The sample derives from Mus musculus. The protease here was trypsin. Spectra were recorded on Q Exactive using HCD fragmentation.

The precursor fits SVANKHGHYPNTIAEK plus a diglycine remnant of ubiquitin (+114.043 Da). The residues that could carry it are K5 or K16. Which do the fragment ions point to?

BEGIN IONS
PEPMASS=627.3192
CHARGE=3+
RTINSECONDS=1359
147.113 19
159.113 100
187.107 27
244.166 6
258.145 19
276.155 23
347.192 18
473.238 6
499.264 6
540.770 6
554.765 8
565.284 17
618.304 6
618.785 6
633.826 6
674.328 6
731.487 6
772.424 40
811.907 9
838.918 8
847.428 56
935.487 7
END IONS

Site: K5. Peptide: SVANK(+114.04)HGHYPNTIAEK. On the basis of y(1) at 147.113, y(2) at 276.155 and y(7) at 772.424, the site that fits is K5, not K16.

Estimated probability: 99%
Interpreted peaks: y(1) +K = 147.113, y(2) +E = 276.155, y(3) +A = 347.192, y(7) = 772.424, y(8) +Y = 935.487, y(10)^2+ +GH = 565.284, y(11)^2+ +H = 633.826, y(13)^2+ +NK(+114.04) = 811.907, y(14)^2+ +A = 847.428, b(2) +SV = 187.107, b(3) +A = 258.145, b(8)^2+ = 473.238, b(9)^2+ +Y = 554.765, y(14)-NH3^2+ = 838.918, a(2) = 159.113